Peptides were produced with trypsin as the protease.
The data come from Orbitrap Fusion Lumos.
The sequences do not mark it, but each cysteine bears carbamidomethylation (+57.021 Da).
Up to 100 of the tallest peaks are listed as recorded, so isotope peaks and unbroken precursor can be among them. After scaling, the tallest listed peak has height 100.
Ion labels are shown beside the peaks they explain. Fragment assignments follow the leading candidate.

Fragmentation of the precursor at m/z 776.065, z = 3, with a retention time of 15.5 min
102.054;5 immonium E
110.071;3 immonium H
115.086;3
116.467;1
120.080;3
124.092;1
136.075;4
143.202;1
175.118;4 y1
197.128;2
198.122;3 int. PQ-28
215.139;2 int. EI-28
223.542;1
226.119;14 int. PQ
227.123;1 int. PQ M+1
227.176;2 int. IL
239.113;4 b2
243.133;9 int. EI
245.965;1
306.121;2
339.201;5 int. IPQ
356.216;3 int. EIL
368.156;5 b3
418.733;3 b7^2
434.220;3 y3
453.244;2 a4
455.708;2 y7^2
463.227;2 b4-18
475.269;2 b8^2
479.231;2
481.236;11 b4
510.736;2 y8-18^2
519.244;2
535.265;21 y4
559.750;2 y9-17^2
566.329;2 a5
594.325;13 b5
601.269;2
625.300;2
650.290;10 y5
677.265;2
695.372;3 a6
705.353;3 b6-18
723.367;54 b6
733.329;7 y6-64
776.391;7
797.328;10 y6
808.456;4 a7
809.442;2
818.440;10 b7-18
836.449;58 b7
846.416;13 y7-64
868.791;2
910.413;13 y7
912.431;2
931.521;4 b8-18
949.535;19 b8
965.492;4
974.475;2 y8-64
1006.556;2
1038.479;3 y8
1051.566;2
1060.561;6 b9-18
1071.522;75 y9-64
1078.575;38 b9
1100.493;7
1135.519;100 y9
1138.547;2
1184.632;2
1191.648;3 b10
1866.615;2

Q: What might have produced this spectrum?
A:
* HTEILEILEIPQLM[Oxidation]DTCVR, confident

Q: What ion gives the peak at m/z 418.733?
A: m/z: 418.733 | Ion: b7^2 | Description: the first 7 residues (HTEILEI), charge 2+

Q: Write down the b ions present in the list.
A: b2, b3, b4, b5, b6, b7, b8, b9 and b10.